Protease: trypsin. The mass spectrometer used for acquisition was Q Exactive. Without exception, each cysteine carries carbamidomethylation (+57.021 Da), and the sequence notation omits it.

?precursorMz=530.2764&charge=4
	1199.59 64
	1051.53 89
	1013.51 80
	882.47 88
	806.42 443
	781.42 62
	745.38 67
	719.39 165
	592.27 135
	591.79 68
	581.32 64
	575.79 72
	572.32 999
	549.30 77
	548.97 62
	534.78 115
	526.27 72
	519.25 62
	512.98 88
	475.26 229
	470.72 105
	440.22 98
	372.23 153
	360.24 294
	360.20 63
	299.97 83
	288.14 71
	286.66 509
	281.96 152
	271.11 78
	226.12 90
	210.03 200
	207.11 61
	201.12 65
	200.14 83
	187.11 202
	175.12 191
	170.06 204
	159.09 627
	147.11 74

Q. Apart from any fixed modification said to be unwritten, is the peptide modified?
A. No reportable modification.

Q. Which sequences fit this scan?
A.
1. WTNVKPQVDMISFPDGKR | firm, 99%

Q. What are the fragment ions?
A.
* 175.12 = y1 +R
* 360.24 = y3 +GK
* 475.26 = y4 +D
* 159.09 = y4 3+
* 572.32 = y5 +P
* 286.66 = y5 2+
* 719.39 = y6 +F
* 360.20 = y6 2+
* 806.42 = y7 +S
* 745.38 = y13 2+
* 288.14 = b2 +WT
* 534.78 = b9 2+
* 1199.59 = b10 +M
* 1051.53 = b9-NH3
* 526.27 = b9-NH3 2+
* 591.79 = b10-NH3 2+
* 201.12 = internal-IS
* 226.12 = internal-PQ
* 440.22 = internal-PQVD

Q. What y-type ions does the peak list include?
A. y1, y3, y4, y5, y6, y7 and y13.

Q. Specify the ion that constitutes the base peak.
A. The identity of the m/z 572.32 peak is y5: the last 5 residues (PDGKR), charge 1+.

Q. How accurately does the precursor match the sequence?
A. The calculated m/z is 530.2755, so the error is +1.7 ppm.